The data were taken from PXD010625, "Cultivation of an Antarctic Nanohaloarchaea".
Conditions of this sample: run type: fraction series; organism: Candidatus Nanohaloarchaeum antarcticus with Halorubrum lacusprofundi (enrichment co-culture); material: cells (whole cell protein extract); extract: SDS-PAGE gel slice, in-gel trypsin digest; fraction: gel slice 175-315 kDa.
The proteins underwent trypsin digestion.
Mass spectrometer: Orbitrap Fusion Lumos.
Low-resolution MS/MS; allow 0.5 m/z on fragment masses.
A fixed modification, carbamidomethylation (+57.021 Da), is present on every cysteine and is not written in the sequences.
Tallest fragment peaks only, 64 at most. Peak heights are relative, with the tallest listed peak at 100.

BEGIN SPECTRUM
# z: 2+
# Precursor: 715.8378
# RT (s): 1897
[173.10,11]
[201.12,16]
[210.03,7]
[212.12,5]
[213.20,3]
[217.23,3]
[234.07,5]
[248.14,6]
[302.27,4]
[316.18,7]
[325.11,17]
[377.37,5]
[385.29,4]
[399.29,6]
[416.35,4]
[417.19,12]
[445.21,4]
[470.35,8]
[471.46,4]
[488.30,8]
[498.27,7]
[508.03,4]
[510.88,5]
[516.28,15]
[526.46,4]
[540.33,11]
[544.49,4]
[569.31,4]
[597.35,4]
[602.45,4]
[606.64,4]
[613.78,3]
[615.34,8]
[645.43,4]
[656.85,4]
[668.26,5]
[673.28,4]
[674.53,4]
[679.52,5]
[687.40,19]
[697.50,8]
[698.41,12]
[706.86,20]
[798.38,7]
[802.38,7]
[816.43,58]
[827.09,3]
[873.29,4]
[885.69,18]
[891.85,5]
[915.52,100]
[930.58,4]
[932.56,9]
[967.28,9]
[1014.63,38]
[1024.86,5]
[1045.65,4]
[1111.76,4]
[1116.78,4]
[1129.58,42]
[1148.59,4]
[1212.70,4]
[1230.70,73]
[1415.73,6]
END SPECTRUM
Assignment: AETDVVEFYETK
P(correct): 99%
Modified residues: none | Formula: C64H95N13O24 | Calculated monoisotopic mass: 1429.6613 Da | Precursor error: -0.2 ppm | Bond coverage: 9 of 11 | Measured neutral mass: 1429.661 Da | Order not fixed by the main ion series: A1-E2, T11-K12
Peak labels:
173.10	a2+
201.12	b2+
248.14	y2+
302.27	b3+
377.37	y3+
399.29	b4-H2O+
417.19	b4+
488.30	a5+
498.27	b5-H2O+
516.28	b5+
540.33	y4+
597.35	b6-H2O+
615.34	b6+
687.40	y5+
706.86	p-H2O++
798.38	y6-H2O+
816.43	y6+
915.52	y7+
1014.63	y8+
1129.58	y9+
1212.70	y10-H2O+
1230.70	y10+